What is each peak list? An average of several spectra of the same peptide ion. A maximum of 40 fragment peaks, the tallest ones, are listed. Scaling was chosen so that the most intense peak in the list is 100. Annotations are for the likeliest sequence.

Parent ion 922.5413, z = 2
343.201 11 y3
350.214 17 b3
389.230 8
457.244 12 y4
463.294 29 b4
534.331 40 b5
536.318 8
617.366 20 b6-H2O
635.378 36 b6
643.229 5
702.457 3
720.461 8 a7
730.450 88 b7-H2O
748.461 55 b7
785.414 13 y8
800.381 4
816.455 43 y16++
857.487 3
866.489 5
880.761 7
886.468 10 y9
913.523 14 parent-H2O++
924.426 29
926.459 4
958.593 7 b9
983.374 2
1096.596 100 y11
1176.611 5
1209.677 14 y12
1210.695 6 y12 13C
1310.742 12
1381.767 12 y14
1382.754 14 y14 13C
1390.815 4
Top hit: LVHLATIPITGTGINPAR, probability 0.99
Modifications: none
Chemical formula: C83H142N24O23
Monoisotopic mass: 1843.0680 Da

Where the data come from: Sample organism: Zea mays. The experiment used CID for fragmentation.